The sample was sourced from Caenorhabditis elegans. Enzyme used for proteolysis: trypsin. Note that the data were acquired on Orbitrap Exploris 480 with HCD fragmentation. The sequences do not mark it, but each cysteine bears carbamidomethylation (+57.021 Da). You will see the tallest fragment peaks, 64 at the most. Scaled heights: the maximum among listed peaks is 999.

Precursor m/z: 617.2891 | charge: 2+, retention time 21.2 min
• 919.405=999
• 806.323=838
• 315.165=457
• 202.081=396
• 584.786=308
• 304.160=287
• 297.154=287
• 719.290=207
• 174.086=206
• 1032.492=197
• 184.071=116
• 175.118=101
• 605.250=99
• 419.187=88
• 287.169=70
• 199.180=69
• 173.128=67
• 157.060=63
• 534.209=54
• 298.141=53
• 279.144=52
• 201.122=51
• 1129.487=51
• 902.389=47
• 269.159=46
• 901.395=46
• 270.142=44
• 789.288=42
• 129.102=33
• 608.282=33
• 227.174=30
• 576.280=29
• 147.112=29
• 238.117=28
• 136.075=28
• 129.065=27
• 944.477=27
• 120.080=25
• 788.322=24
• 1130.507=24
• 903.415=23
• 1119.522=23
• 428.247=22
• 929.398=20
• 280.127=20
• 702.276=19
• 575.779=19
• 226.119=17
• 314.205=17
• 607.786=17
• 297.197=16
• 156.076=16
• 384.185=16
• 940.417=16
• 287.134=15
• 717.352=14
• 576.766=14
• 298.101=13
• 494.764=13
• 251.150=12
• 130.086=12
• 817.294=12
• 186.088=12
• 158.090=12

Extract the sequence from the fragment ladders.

The uncharged mass of the precursor at m/z 617.2891 (2+) is 1232.564 Da.

Take water plus a proton (19.018) as the start and read the y series from the C-terminus:
y1 175.118: +156.100 = R
y2 304.160: +129.042 = E
y3 419.187: +115.027 = D
y4 534.209: +115.022 = D
y5 605.250: +71.041 = A
y6 719.290: +114.040 = N
y7 806.323: +87.033 = S
y8 919.405: +113.082 = L/I
y9 1032.492: +113.087 = L/I
y10 1119.522: +87.030 = S
Difference between MH+ and the last y ion: 114.05 = N

b ladder from the N-terminus, baseline proton = 1.007:
b2 202.081: +201.074 = a gap that could be N + S
b3 315.165: +113.084 = L/I
b4 428.247: +113.082 = L/I

So the match is NSILSNADDER, and its mass works out to 1232.563 Da. The steps do not tell L from I, so the letters chosen there are not shown by the ladders.

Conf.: 99%
Interpreted peaks: 175.12: y1+ | 304.16: y2+ | 419.19: y3+ | 534.21: y4+ | 605.25: y5+ | 719.29: y6+ | 806.32: y7+ | 919.41: y8+ | 1032.49: y9+ | 1119.52: y10+ | 202.08: b2+ | 315.17: b3+ | 428.25: b4+ | 158.09: y1-NH3+ | 287.13: y2-NH3+ | 901.40: y8-H2O+ | 184.07: b2-H2O+ | 297.15: b3-H2O+ | 298.14: b3-NH3+ | 174.09: a2+ | 287.17: a3+ | 608.28: precursor-H2O++ | 173.13: int(SI-CO) | 186.09: int(NA) | 199.18: int(IL-CO) | 201.12: int(SI) | 227.17: int(IL) | 314.21: int(SIL)